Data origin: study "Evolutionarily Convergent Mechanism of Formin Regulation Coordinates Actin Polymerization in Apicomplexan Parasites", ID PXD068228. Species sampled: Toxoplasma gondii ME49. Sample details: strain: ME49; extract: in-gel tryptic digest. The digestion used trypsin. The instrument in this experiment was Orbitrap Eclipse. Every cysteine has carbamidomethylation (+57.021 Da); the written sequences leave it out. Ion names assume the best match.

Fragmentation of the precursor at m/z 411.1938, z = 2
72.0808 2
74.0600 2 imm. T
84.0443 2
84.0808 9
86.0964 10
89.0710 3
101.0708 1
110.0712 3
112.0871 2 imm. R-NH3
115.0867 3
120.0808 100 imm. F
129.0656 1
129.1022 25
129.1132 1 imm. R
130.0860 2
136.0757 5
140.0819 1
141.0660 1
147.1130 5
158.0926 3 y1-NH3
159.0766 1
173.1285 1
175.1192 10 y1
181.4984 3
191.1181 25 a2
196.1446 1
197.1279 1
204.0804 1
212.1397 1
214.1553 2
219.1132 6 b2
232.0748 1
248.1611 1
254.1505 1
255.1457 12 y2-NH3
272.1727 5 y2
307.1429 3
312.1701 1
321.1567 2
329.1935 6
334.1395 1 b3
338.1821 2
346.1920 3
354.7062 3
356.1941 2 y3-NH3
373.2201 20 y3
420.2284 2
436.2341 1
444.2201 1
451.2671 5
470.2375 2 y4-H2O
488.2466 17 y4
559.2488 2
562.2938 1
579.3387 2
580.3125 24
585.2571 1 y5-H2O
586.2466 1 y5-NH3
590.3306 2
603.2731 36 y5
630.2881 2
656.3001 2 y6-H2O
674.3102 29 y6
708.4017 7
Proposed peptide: FADDTPR
Match confidence: firm
PTMs: none
Molecular formula: C35H52N10O13
Calculated mass: 820.3715 Da
Bond coverage: 6 of 6
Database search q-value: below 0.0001
Source protein: GYF domain-containing protein (TGME49_298610, A0A125YK80)
Taxon: Toxoplasma gondii
Observed mass: 820.373 Da
Order not fixed by the main ion series: none